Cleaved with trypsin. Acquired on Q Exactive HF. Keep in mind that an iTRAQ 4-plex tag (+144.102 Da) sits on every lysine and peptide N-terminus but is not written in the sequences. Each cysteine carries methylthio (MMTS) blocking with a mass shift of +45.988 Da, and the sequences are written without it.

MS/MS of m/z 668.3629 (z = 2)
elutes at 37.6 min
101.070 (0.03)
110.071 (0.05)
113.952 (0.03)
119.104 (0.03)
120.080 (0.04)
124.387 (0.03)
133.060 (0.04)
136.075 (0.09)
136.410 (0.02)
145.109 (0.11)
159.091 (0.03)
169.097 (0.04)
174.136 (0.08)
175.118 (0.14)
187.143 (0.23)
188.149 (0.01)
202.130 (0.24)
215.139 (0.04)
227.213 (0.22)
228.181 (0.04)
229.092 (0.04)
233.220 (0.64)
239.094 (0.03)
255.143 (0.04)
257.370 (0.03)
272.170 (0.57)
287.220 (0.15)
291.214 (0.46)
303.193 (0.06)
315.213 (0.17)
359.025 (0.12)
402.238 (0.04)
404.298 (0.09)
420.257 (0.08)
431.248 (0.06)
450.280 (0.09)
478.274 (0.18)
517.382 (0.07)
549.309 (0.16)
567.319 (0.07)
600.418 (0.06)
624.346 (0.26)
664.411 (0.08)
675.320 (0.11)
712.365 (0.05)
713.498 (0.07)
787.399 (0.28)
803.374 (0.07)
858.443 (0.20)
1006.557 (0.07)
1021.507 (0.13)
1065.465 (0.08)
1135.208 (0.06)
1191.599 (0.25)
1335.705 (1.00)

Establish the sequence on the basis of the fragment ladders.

The precursor is at m/z 668.3629, its charge is 2+, and its neutral mass is 1334.711 Da.

Series: y; read from: C-terminus; start: water plus a proton (19.018):
y1 291.214: +272.196 = K(+144.10)
y2 420.257: +129.043 = E
y3 567.319: +147.062 = F
y4 624.346: +57.027 = G
y5 787.399: +163.053 = Y
y6 858.443: +71.044 = A
y7 1021.507: +163.064 = Y
Last y ion to MH+: 314.21 = a gap that fits A + V, or G + L/I, after taking off the terminal +144.10 (order open)

b series, read from the N-terminus, beginning at a proton (1.007):
b1 202.130: +201.123 = G with the terminal +144.10
b2 315.213: +113.083 = L/I
b3 478.274: +163.061 = Y
b4 549.309: +71.035 = A
b5 712.365: +163.056 = Y

matched_peptide = GIYAYGFEK; calculated_mass = 1334.711 Da. The ladders do not distinguish L from I.

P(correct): 0.99
Labelled peaks: y1 = 291.214 | y2 = 420.257 | y3 = 567.319 | y4 = 624.346 | y5 = 787.399 | y6 = 858.443 | y7 = 1021.507 | b1 = 202.130 | b2 = 315.213 | b3 = 478.274 | b4 = 549.309 | b5 = 712.365 | y2-H2O = 402.238 | a1 = 174.136 | a2 = 287.220 | a3 = 450.280 | p = 1335.705 | imm(F) = 120.080 | imm(Y) = 136.075 | whole tag = 145.109